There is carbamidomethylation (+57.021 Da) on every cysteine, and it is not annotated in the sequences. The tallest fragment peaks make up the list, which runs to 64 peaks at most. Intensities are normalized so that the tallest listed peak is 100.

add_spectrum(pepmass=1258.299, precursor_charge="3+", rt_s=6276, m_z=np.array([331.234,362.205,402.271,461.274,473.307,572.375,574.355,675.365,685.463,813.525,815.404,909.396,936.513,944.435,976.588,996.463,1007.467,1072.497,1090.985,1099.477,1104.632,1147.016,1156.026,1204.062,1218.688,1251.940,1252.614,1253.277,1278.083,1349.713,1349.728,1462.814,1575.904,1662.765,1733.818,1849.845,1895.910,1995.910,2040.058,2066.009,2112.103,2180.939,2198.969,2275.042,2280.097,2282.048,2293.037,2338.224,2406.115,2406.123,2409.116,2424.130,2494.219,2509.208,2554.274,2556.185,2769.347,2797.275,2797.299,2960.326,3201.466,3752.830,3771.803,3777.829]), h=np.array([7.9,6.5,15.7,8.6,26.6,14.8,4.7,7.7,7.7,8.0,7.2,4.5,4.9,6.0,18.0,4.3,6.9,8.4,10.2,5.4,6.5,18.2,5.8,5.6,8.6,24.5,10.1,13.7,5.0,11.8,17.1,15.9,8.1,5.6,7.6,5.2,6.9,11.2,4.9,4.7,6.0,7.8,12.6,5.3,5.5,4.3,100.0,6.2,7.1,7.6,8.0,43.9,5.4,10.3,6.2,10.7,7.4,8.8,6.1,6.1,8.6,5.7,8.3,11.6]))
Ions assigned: 2293.037 is b21-H2O, 2424.130 is b22, 473.307 is y5, 976.588 is y9, 1349.728 is y12, 1462.814 is y13, 402.271 is y4, 572.375 is y6, 1995.910 is b18, 1252.614 is prec-NH3+++, 2797.275 is b25, 3201.466 is b28, 1218.688 is y11, 1072.497 is b10, 1575.904 is y14, 813.525 is y8, 331.234 is y3, 2180.939 is b20-NH3, 685.463 is y7, 675.365 is y12++, 1733.818 is b16, 815.404 is b8, 2406.115 is b22-H2O, 1104.632 is y10, 2338.224 is y21, 2554.274 is y23, 2960.326 is b26, 944.435 is b9, 1662.765 is b15, 2040.058 is y18
Plausible peptides:
1) VLGIDEGMEQFDTNLADFDSIIMNQYQLVAAIAK - 99%
PTMs: none; Share of listed intensity explained: 61%; Backbone bonds with an ion: 20 of 33; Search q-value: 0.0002; Precursor neutral mass: 3771.875 Da; Order not shown by the fragments: V1-M8, D12-T13, N14-L15, D17-F18, D19-S20, I32-K34

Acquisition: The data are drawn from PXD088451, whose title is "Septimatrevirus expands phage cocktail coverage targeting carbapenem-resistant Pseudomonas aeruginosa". Proteins extracted in SDT buffer at 95°C, FASP digestion with trypsin, peptides extracted with formic acid/acetonitrile into PEG-preloaded vials; nanoLC (RSLC, 2-column, 108 min) DDA on timsTOF HT. The digesting enzyme was trypsin. Recorded on timsTOF HT.